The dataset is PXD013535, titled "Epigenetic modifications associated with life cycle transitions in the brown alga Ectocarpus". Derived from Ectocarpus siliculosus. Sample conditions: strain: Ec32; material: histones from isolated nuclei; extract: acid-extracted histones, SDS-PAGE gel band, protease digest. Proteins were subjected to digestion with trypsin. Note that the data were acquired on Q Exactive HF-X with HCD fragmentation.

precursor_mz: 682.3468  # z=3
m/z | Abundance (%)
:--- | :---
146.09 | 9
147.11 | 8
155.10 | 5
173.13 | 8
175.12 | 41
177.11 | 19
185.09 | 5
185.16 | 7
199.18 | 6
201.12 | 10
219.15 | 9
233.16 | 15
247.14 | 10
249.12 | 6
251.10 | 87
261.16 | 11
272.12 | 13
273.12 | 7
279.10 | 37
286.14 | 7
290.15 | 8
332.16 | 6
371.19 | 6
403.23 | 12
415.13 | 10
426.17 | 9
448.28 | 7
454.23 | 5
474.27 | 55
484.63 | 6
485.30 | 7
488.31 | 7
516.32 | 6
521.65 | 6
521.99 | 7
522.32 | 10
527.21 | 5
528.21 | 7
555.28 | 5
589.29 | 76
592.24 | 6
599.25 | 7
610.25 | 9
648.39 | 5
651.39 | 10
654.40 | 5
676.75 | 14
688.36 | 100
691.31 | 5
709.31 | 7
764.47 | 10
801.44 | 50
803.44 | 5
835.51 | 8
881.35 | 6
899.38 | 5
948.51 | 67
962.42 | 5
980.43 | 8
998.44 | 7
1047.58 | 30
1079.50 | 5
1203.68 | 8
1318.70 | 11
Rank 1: DYFTTVDGVVFLVDALDR
Confidence: secure, 99%
Lower-ranked matches: none in contention
Calculated mass: 2044.0153 Da; Precursor mass error: +1.6 ppm; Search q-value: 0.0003; Protein: Sar1A, Ras superfamily GTPase (Sar1A, D7FXN4); Protein positions: 83-100; Protein's organism: Ectocarpus siliculosus; Neutral mass: 2044.019 Da; Stretches of unproven order: D1-Y2, T5-V6
Marked peaks: 688.36: y6; 251.10: a2; 589.29: y5; 948.51: y8; 474.27: y4; 801.44: y7; 175.12: y1; 279.10: b2; 1047.58: y9; 233.16: internal FL-CO; 272.12: internal VDG; 403.23: y3; 261.16: internal FL; 1318.70: y12; 247.14: internal VF; 201.12: internal TV; 426.17: b3; 610.25: b5-H2O; 219.15: internal VF-CO; 980.43: b9-H2O; 173.13: internal TV-CO; 1203.68: y11; 290.15: y2; 273.12: y2-NH3; 998.44: b9; 709.31: b6-H2O; 286.14: internal VDA; 249.12: internal FT; 371.19: internal VDGV; 1079.50: b10-H2O; 527.21: b4; 899.38: b8